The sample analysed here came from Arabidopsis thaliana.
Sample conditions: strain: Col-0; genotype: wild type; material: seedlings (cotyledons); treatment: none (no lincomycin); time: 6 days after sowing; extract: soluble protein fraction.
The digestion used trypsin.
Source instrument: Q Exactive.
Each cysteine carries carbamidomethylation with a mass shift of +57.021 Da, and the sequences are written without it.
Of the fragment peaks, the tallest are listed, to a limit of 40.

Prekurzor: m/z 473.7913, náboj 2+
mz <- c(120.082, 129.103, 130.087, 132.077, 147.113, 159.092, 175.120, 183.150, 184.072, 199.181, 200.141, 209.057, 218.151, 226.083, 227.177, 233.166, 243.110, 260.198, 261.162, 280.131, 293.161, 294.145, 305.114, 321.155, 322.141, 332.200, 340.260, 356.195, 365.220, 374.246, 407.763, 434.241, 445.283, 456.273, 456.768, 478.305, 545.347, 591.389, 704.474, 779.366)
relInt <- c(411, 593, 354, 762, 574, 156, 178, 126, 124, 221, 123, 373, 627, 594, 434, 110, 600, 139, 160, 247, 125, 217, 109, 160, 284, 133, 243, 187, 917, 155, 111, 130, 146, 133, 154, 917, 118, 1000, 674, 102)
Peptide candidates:
  NQLILFAK (prob. 0.99)
Molecular formula: C45H75N11O11 | Intensity explained: 71% | Bond coverage: 6 of 7 | From protein: Protein disulfide isomerase-like 1-3 (PDIL1-3, Q8VX13) | Taxon: Arabidopsis thaliana | Measured neutral mass: 945.568 Da | Stretches of unproven order: N1-Q2
Ion assignments: 120.082 immonium F; 129.103 y1-18; 130.087 y1-17; 147.113 y1; 199.181 int. LI-28; 200.141 y2-18; 218.151 y2; 226.083 b2-17; 227.177 int. LI; 233.166 int. LF-28; 243.110 b2; 261.162 int. LF; 332.200 int. LFA; 340.260 int. LIL; 356.195 b3; 365.220 y3; 374.246 int. ILF; 445.283 int. ILFA; 478.305 y4; 591.389 y5; 704.474 y6